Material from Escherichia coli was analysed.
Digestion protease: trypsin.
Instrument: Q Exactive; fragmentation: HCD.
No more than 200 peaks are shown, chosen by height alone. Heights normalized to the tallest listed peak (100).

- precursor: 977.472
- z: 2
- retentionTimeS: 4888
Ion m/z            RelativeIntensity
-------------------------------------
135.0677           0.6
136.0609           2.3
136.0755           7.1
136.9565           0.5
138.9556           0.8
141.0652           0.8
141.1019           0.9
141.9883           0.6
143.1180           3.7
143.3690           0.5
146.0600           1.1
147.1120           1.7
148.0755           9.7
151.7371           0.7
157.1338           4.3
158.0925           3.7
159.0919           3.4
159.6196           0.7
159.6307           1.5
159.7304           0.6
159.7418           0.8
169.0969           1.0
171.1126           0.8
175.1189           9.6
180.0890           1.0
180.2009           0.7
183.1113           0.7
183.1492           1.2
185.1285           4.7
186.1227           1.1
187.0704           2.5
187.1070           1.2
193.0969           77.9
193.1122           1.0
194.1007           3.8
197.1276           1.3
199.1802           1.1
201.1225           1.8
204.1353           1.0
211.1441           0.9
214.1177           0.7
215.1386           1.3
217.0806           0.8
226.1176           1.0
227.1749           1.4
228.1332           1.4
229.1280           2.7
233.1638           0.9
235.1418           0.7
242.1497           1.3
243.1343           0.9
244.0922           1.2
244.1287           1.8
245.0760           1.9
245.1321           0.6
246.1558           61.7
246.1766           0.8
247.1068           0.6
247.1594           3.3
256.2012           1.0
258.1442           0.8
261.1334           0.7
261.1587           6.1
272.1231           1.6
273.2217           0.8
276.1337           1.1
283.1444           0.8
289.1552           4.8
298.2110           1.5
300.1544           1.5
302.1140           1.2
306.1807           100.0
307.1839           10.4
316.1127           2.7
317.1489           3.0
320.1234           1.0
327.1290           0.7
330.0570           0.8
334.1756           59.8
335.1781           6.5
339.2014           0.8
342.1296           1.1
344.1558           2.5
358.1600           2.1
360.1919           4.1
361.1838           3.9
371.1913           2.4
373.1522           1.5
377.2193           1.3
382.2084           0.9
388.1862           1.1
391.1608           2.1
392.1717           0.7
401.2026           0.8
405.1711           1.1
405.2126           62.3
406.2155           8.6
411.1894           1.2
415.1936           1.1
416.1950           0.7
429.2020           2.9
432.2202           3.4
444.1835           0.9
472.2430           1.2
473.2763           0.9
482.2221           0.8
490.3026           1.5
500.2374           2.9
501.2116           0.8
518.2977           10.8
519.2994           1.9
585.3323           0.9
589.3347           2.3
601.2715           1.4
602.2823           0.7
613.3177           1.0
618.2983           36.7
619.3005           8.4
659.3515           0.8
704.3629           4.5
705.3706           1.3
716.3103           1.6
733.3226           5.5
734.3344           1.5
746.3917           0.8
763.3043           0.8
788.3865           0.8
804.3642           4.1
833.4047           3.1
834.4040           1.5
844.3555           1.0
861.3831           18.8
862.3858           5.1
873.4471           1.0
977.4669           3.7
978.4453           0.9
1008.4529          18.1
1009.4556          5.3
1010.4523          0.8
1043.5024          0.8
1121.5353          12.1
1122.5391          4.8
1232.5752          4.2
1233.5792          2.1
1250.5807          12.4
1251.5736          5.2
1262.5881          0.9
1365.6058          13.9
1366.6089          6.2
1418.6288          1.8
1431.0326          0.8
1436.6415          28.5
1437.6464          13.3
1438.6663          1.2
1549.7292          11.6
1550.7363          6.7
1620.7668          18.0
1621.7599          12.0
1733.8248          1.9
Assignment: [Carbamidomethyl]-YLAIADELFGADWADAR (75%)
Neutral mass: 1952.929 Da
Annotation: {"175.12": "y1 +R", "246.16": "y2 +A", "361.18": "y3 +D", "432.22": "y4 +A", "618.30": "y5 +W", "733.32": "y6 +D", "804.36": "y7 +A", "861.38": "y8 +G", "1008.45": "y9 +F", "1121.54": "y10 +L", "1250.58": "y11 +E", "1365.61": "y12 +D", "1436.64": "y13 +A", "1549.73": "y14 +I", "1620.77": "y15 +A", "334.18": "b2 +[Carbamidomethyl]-YL", "405.21": "b3 +A", "518.30": "b4 +I", "589.33": "b5 +A", "704.36": "b6 +D", "833.40": "b7 +E", "158.09": "y1-NH3", "229.13": "y2-NH3", "344.16": "y3-NH3", "415.19": "y4-NH3", "601.27": "y5-NH3", "844.36": "y8-NH3", "1232.58": "y11-H2O", "1418.63": "y13-H2O", "193.10": "a1", "306.18": "a2", "377.22": "a3", "490.30": "a4", "977.47": "prec++", "157.13": "int. LA-CO", "185.13": "int. LA", "187.07": "int. AD", "215.14": "int. EL-CO", "217.08": "int. DE-CO", "233.16": "int. LF-CO", "243.13": "int. EL", "244.09": "int. GAD", "245.08": "int. DE", "261.16": "int. LF", "276.13": "int. FGA", "298.21": "int. LAI", "300.15": "int. IAD", "302.11": "int. DW", "316.11": "int. ADE", "358.16": "int. DEL", "371.19": "int. AIAD", "373.15": "int. ADW", "391.16": "int. FGAD", "136.08": "Imm-Y", "159.09": "Imm-W", "194.10": "a1 13C", "247.16": "y2 13C", "307.18": "a2 13C", "335.18": "b2 13C", "406.22": "b3 13C", "519.30": "b4 13C", "619.30": "y5 13C", "705.37": "b6 13C", "834.40": "b7 13C", "862.39": "y8 13C", "1009.46": "y9 13C", "1010.45": "y9 13C2", "1122.54": "y10 13C", "1233.58": "y11-H2O 13C", "1251.57": "y11 13C", "1366.61": "y12 13C", "1437.65": "y13 13C", "1550.74": "y14 13C", "1621.76": "y15 13C"}